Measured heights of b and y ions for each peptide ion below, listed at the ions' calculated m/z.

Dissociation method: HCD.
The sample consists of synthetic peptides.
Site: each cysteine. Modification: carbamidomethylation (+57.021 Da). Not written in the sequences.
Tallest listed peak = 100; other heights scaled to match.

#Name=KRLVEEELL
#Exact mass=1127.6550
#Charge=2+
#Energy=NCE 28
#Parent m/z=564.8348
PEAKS
132.10 : 17 [y1+]
245.19 : 25 [y2+]
285.20 : 2 [b2+]
374.23 : 1 [y3+]
378.22 : 5 [b6++]
398.29 : 2 [b3+]
442.75 : 51 [b7++]
497.36 : 8 [b4+]
499.29 : 100 [b8++]
626.40 : 8 [b5+]
755.44 : 9 [b6+]
884.48 : 42 [b7+]
997.57 : 13 [b8+]

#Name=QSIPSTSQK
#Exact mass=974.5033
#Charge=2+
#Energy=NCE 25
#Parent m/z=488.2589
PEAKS
147.11 : 2 [y1+]
216.10 : 12 [b2+]
324.17 : 77 [y6++]
329.18 : 12 [b3+]
362.20 : 4 [y3+]
380.71 : 4 [y7++]
463.25 : 4 [y4+]
550.28 : 9 [y5+]
647.34 : 100 [y6+]
760.42 : 11 [y7+]
847.45 : 5 [y8+]

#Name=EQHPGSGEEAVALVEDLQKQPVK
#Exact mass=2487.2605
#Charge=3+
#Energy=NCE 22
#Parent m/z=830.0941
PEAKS
147.11 : 4 [y1+]
258.11 : 6 [b2+]
343.23 : 9 [y3+]
395.17 : 63 [b3+]
420.77 : 2 [y7++]
471.29 : 9 [y4+]
599.39 : 2 [y5+]
653.31 : 7 [b13++]
727.45 : 2 [y6+]
767.36 : 2 [b15++]
927.00 : 4 [y17++]
945.45 : 5 [b18++]
999.03 : 5 [y19++]
1009.49 : 6 [b19++]
1047.56 : 100 [y20++]
1073.52 : 12 [b20++]
1084.60 : 4 [y9+]
1116.09 : 12 [y21++]
1121.49 : 3 [b11+]
1171.58 : 6 [b22++]
1183.67 : 3 [y10+]

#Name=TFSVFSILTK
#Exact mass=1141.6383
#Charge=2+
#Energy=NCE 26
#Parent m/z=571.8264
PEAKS
147.11 : 1 [y1+]
248.16 : 3 [y2+]
249.12 : 36 [b2+]
336.16 : 8 [b3+]
361.24 : 3 [y3+]
435.22 : 2 [b4+]
474.33 : 1 [y4+]
521.30 : 4 [y9++]
561.36 : 8 [y5+]
708.43 : 32 [y6+]
807.50 : 12 [y7+]
894.53 : 100 [y8+]
1041.60 : 2 [y9+]

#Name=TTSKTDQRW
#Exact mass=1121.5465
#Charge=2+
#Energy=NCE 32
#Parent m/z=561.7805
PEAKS
203.10 : 17 [b2+]
417.22 : 20 [y6++]
459.74 : 13 [b8++]
460.73 : 48 [y7++]
489.26 : 100 [y3+]
511.26 : 30 [y8++]
604.28 : 24 [y4+]
634.30 : 28 [b6+]
705.33 : 97 [y5+]
833.43 : 31 [y6+]
920.46 : 87 [y7+]

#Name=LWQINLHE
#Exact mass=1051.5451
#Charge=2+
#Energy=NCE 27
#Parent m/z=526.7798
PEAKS
285.12 : 28 [y2+]
300.17 : 59 [b2+]
377.20 : 5 [y6++]
398.20 : 9 [y3+]
428.23 : 12 [b3+]
470.24 : 20 [y7++]
512.25 : 21 [y4+]
625.33 : 52 [y5+]
753.39 : 100 [y6+]
939.47 : 23 [y7+]

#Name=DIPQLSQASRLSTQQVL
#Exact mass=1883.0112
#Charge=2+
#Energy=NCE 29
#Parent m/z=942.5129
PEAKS
132.10 : 12 [y1+]
229.12 : 12 [b2+]
231.17 : 12 [y2+]
359.23 : 16 [y3+]
454.23 : 24 [b4+]
487.29 : 4 [y4+]
567.31 : 20 [b5+]
648.85 : 8 [b12++]
699.37 : 28 [b13++]
763.40 : 44 [b14++]
827.43 : 24 [b15++]
828.46 : 100 [y15++]
853.44 : 8 [b8+]
876.97 : 32 [b16++]
944.55 : 12 [y8+]
1031.58 : 20 [y9+]
1096.57 : 20 [b10+]
1102.62 : 24 [y10+]
1209.66 : 16 [b11+]
1230.68 : 20 [y11+]
1296.69 : 20 [b12+]
1317.71 : 44 [y12+]
1397.74 : 12 [b13+]
1430.80 : 12 [y13+]
1525.80 : 8 [b14+]

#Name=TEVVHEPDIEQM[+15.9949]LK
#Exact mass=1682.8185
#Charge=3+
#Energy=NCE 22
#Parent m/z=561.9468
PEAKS
147.11 : 1 [y1+]
231.10 : 32 [b2+]
330.17 : 3 [b3+]
348.17 : 3 [b6++]
389.21 : 3 [y6++]
407.23 : 1 [y3+]
454.21 : 5 [b8++]
495.25 : 9 [y8++]
510.75 : 2 [b9++]
535.29 : 6 [y4+]
566.29 : 2 [b5+]
575.27 : 2 [b10++]
628.30 : 11 [y10++]
664.33 : 11 [y5+]
677.84 : 19 [y11++]
712.82 : 1 [b12++]
727.37 : 100 [y12++]
777.42 : 4 [y6+]
791.89 : 15 [y13++]
792.39 : 7 [b7+]
892.44 : 1 [y7+]
907.42 : 8 [b8+]
989.50 : 10 [y8+]
1020.50 : 2 [b9+]
1118.54 : 2 [y9+]

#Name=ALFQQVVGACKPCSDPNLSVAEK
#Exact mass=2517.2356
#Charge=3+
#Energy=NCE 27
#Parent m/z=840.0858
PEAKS
147.11 : 4 [y1+]
185.13 : 17 [b2+]
332.20 : 10 [b3+]
347.19 : 7 [y3+]
429.24 : 2 [y8++]
446.26 : 2 [y4+]
460.26 : 10 [b4+]
533.29 : 7 [y5+]
588.31 : 14 [b5+]
646.38 : 2 [y6+]
658.81 : 10 [y12++]
687.38 : 17 [b6+]
722.86 : 9 [y13++]
730.36 : 5 [b13++]
786.45 : 9 [b7+]
802.87 : 13 [y14++]
838.39 : 15 [y15++]
843.47 : 2 [b8+]
857.47 : 32 [y8+]
866.90 : 89 [y16++]
914.51 : 2 [b9+]
916.44 : 100 [y17++]
936.94 : 3 [b17++]
965.97 : 58 [y18++]
972.50 : 2 [y9+]
993.48 : 1 [b18++]
1030.00 : 41 [y19++]
1059.53 : 3 [y10+]
1086.53 : 9 [b20++]
1094.03 : 18 [y20++]
1167.56 : 11 [y21++]
1219.56 : 3 [y11+]
1316.62 : 28 [y12+]
1444.71 : 1 [y13+]

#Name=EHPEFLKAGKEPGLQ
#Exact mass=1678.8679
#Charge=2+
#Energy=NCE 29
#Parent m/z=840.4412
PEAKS
147.08 : 12 [y1+]
260.16 : 7 [y2+]
267.11 : 96 [b2+]
317.18 : 3 [y3+]
364.16 : 4 [b3+]
414.23 : 79 [y4+]
493.20 : 5 [b4+]
543.28 : 4 [y5+]
594.34 : 4 [y11++]
640.27 : 8 [b5+]
658.86 : 1 [y12++]
671.37 : 4 [y6+]
707.39 : 100 [y13++]
728.39 : 14 [y7+]
753.36 : 11 [b6+]
767.41 : 15 [b14++]
775.92 : 11 [y14++]
799.43 : 21 [y8+]
881.45 : 4 [b7+]
927.53 : 18 [y9+]
952.49 : 4 [b8+]
1009.51 : 1 [b9+]
1040.61 : 10 [y10+]
1137.61 : 4 [b10+]
1187.68 : 8 [y11+]
1266.65 : 12 [b11+]
1316.72 : 3 [y12+]
1413.77 : 49 [y13+]

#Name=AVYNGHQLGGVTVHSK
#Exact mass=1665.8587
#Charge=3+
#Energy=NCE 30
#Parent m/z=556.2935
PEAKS
147.11 : 2 [y1+]
171.11 : 16 [b2+]
234.14 : 5 [y2+]
371.20 : 10 [y3+]
392.72 : 2 [y8++]
470.27 : 4 [y4+]
571.32 : 12 [y5+]
581.82 : 7 [y11++]
610.33 : 12 [y12++]
667.35 : 19 [y13++]
670.39 : 2 [y6+]
727.41 : 5 [y7+]
748.88 : 100 [y14++]
770.36 : 3 [b7+]
784.43 : 16 [y8+]
798.42 : 5 [y15++]
897.52 : 10 [y9+]
997.48 : 2 [b10+]
1025.57 : 6 [y10+]

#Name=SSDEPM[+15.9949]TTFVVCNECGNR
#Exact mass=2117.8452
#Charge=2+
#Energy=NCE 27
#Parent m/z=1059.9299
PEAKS
175.12 : 4 [y1+]
290.10 : 3 [b3+]
346.18 : 4 [y3+]
419.14 : 4 [b4+]
506.21 : 6 [y4+]
635.26 : 4 [y5+]
663.23 : 4 [b6+]
749.30 : 8 [y6+]
850.86 : 100 [y14++]
865.32 : 6 [b8+]
909.33 : 45 [y7+]
915.38 : 4 [y15++]
1008.40 : 40 [y8+]
1012.39 : 6 [b9+]
1107.47 : 27 [y9+]
1111.46 : 6 [b10+]
1210.53 : 3 [b11+]
1254.54 : 31 [y10+]
1355.58 : 21 [y11+]
1456.63 : 11 [y12+]
1700.72 : 7 [y14+]

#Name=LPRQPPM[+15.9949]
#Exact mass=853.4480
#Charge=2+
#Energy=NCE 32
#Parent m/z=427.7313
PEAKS
166.05 : 8 [y1+]
211.14 : 5 [b2+]
248.16 : 27 [b4++]
263.11 : 80 [y2+]
296.68 : 23 [b5++]
345.21 : 4 [b6++]
360.16 : 56 [y3+]
367.25 : 32 [b3+]
371.19 : 59 [y6++]
495.30 : 100 [b4+]
592.36 : 16 [b5+]
644.32 : 27 [y5+]
741.37 : 78 [y6+]